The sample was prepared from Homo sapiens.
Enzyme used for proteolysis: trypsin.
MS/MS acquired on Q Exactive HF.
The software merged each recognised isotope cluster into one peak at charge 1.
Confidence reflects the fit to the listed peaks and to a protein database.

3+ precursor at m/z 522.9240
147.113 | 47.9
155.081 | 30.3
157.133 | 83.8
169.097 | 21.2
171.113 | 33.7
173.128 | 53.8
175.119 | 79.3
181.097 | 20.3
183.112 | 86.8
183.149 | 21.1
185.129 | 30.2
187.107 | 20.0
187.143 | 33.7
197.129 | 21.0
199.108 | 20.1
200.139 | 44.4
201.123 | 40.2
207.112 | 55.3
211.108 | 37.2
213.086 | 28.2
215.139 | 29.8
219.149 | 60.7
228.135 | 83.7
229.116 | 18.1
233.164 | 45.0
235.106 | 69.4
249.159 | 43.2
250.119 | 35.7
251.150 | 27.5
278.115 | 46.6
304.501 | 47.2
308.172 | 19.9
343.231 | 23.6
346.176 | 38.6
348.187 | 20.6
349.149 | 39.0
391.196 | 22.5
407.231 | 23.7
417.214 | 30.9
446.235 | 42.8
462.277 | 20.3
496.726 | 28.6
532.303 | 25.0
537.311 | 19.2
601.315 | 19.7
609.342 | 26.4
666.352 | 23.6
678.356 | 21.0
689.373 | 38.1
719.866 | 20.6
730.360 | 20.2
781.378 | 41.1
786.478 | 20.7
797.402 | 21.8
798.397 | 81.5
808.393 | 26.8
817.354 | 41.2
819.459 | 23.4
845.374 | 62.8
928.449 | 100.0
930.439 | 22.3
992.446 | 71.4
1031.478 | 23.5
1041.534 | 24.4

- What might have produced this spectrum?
  - LNYAIFDEGHM(ox)LK 0.99

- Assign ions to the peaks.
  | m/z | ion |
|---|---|
| 147.11 | y1 |
| 407.23 | y3 |
| 601.32 | y5 |
| 730.36 | y6 |
| 845.37 | y7 |
| 992.45 | y8 |
| 496.73 | y8++ |
| 228.14 | b2 |
| 391.20 | b3 |
| 343.23 | y3-CH4SO |
| 537.31 | y5-CH4SO |
| 666.35 | y6-CH4SO |
| 781.38 | y7-CH4SO |
| 928.45 | y8-CH4SO |
| 1041.53 | y9-CH4SO |
| 211.11 | b2-NH3 |
| 200.14 | a2 |

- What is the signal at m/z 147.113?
  The ion at m/z 147.113 is y1, corresponding to the last residue (K), charge 1+.

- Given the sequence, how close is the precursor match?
  By calculation the m/z is 522.9255, which means an error of -3.0 ppm.

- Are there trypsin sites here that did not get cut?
  No site was missed.

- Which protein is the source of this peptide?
  SWI/SNF-related matrix-associated actin-dependent regulator of chromatin subfamily A containing DEAD/H box 1 (SMARCAD1, Q9H4L7), residues 622 to 634.